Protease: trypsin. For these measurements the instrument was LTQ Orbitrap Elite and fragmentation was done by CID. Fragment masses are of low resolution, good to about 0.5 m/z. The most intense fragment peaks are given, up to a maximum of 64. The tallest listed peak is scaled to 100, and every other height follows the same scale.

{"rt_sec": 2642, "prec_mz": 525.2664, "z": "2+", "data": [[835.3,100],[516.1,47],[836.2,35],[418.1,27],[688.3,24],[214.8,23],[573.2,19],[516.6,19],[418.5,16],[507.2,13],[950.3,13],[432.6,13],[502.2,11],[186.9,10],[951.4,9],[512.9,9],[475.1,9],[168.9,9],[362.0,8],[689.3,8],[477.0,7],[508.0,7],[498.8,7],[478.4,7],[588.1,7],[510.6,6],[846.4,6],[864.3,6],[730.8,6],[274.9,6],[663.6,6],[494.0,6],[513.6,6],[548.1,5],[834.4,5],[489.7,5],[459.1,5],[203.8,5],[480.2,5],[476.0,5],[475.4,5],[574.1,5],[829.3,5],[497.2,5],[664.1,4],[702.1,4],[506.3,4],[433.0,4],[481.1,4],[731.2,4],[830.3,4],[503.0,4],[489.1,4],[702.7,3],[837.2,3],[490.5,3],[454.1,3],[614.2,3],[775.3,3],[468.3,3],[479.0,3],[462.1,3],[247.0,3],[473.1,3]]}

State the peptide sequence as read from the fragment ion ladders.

Neutral mass 1048.518 Da (precursor m/z 525.2664, 2+).

Start at 19.018 (water plus a proton) and follow the y series from the C-terminus:
y? 502.2: +483.2 = a gap (residues unknown)
y? 573.2: +71.0 = A
y? 688.3: +115.1 = D
y? 835.3: +147.0 = F
y? 950.3: +115.0 = D
What is left from the last y ion to MH+: 99.2 = V

b ladder, starting at 1.007 for a proton, read from the N-terminus:
b2 214.8: +213.8 = a gap consistent with D + V, or L/I + T
b3 362.0: +147.2 = F
b4 477.0: +115.0 = D
b5 548.1: +71.1 = A
b7 775.3: +227.2 = a gap consistent with A + R, or K/Q + V, or L/I + N
b8 846.4: +71.1 = A
From the last b ion to the whole peptide (MH+, less water): 185.1 = a gap consistent with A + N, or G + K/Q

The steps fix VDFDA[gap 227.2]A[gap 185.1], where a mass stands for residues that they leave open.

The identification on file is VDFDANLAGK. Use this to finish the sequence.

227.2: NL, 227.127 by calculation
185.1: GK, 185.116 by calculation
The peptide's calculated mass is 1048.519 Da.

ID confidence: very high
Fragment ions: y5 502.2, y6 573.2, y7 688.3, y8 835.3, y8(2+) 418.1, y9 950.3, b2 214.8, b3 362.0, b4 477.0, b5 548.1, b7 775.3, b8 846.4, b4-18 459.1, b8-17 829.3, a2 or y2-17 186.9, p-18(2+) 516.1, y5+i 503.0, y6+i 574.1, y7+i 689.3, y8+i 836.2, y9+i 951.4